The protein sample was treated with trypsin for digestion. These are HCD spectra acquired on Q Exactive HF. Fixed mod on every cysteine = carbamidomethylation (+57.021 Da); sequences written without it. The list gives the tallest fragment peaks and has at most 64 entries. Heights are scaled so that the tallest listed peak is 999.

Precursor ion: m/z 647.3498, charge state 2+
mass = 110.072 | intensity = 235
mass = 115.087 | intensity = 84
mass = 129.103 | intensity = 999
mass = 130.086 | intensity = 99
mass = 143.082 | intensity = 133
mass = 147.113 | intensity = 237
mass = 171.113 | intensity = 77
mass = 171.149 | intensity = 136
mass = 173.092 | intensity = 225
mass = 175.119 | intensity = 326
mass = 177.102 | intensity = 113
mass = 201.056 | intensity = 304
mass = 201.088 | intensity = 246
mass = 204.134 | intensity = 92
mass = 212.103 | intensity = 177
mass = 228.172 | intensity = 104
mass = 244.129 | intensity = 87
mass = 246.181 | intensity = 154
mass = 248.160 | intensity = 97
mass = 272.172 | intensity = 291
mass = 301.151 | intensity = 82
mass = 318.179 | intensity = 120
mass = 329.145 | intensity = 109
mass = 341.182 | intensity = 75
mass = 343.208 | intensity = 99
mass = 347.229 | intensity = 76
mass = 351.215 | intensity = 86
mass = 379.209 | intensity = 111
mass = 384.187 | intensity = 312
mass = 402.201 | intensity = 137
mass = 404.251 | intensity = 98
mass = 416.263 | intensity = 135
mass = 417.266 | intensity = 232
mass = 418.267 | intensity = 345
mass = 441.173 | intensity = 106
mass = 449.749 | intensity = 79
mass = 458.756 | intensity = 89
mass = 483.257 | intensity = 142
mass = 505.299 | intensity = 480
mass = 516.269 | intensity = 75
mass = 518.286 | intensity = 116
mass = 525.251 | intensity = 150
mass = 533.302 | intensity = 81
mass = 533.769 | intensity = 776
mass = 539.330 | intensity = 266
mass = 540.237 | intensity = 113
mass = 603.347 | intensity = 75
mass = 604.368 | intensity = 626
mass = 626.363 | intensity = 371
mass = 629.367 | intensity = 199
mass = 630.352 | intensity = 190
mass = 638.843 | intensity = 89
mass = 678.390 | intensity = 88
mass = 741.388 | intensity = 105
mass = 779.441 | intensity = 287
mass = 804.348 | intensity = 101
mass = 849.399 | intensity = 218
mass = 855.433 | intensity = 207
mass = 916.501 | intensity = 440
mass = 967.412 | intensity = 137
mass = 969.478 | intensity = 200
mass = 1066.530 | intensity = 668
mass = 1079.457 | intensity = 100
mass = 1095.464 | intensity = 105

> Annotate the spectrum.
175.12: y1, 228.17: b2, 272.17: y2, 441.17: int. PNND, 525.25: y10-NH3^2+, 533.77: y10^2+, 539.33: y5, 626.36: y6, 741.39: y7, 855.43: y8, 969.48: y9, 1066.53: y10

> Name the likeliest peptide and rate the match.
1) KVPNNDSPAVPR (prob. 99%)